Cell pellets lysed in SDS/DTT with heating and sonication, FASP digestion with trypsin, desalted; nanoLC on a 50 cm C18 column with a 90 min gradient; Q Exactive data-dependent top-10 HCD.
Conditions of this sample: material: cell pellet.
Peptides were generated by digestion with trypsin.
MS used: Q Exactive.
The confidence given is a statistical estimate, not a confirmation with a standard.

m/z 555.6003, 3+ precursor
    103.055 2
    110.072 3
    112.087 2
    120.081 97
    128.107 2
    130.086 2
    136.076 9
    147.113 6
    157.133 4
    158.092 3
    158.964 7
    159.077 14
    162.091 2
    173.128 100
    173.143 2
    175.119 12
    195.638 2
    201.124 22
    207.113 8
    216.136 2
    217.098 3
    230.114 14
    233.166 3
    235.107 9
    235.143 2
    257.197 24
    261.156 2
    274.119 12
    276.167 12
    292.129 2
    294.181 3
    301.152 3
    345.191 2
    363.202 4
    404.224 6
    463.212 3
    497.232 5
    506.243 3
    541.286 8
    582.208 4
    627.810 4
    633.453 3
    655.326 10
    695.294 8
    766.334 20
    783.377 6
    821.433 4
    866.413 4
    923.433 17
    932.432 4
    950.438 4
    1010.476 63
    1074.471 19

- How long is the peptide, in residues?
  15 residues.

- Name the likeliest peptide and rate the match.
  * SLFSGVSGM(+15.99)QNHQTR (0.99)

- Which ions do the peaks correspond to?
  imm. H (110.072), imm. R-NH3 (112.087), imm. F (120.081), y1-NH3 (158.092), a2 (173.128), y1 (175.119), b2 (201.124), int FS-CO (207.113), int FS-H2O (217.098), int FS (235.107), int FSG-H2O (274.119), y2 (276.167), int FSG (292.129), int GVSG (301.152), y3 (404.224), y4 (541.286), y5 (655.326), y6 (783.377), b10 (1010.476), y9 (1074.471)
Probable second peptide in the scan: TGALALC(+57.02)SC(+57.02)R (2+), giving b2 (159.077), b3 (230.114), y4 (582.208), y5 (695.294), y6 (766.334)